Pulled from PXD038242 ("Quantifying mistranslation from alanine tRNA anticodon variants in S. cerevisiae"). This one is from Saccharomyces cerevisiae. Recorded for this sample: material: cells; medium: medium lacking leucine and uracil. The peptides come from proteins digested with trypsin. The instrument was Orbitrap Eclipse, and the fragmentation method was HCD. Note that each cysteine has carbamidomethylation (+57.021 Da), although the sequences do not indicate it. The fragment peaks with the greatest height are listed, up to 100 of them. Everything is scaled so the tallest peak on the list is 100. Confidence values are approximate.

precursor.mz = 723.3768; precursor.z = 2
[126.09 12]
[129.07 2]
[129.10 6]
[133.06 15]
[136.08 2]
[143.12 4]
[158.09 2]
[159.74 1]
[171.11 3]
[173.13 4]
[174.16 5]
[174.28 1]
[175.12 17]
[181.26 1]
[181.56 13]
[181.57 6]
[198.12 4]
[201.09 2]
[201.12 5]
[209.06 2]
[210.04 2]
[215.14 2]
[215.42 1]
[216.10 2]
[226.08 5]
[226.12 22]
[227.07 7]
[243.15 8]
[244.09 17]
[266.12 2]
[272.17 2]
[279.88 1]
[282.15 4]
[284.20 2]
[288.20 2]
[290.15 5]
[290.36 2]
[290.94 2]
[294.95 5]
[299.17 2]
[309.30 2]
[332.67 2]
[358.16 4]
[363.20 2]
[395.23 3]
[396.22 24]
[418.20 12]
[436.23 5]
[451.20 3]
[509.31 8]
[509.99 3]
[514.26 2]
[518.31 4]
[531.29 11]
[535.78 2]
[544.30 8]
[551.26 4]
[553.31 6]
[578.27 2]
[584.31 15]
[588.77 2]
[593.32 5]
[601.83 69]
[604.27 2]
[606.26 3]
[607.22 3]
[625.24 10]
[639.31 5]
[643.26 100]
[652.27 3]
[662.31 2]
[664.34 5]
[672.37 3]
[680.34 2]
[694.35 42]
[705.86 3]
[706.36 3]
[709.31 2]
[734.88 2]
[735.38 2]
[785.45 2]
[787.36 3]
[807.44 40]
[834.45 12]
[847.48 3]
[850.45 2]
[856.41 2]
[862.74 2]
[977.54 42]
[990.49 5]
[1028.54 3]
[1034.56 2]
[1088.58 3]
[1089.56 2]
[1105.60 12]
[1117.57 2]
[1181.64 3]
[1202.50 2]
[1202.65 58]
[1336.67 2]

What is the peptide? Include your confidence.
DQPQK(ac)IYIQDR (0.99)

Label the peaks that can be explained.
[(175.12, "y1"), (290.15, "y2"), (418.20, "y3"), (531.29, "y4"), (694.35, "y5"), (807.44, "y6"), (977.54, "y7"), (1105.60, "y8"), (553.31, "y8(2+)"), (1202.65, "y9"), (601.83, "y9(2+)"), (244.09, "b2"), (639.31, "b5"), (1028.54, "b8"), (158.09, "y1-NH3"), (514.26, "y4-NH3"), (1088.58, "y8-NH3"), (544.30, "y8-H2O(2+)"), (593.32, "y9-NH3(2+)"), (226.08, "b2-H2O"), (227.07, "b2-NH3"), (451.20, "b4-H2O"), (216.10, "a2"), (198.12, "QP-CO internal"), (226.12, "QP internal"), (284.20, "K(ac)I internal"), (299.17, "QK(ac) internal"), (396.22, "PQK(ac) internal"), (509.31, "PQK(ac)I internal"), (672.37, "PQK(ac)IY internal"), (785.45, "PQK(ac)IYI internal"), (126.09, "imm K(ac)-NH3"), (136.08, "imm Y"), (143.12, "imm K(ac)")]

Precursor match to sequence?
By calculation the m/z is 723.3728, which means an error of +5.5 ppm.

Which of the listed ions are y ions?
y1, y2, y3, y4, y5, y6, y7, y8 and y9.

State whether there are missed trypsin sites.
Missed cleavages: none.

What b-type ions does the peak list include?
b2, b5 and b8.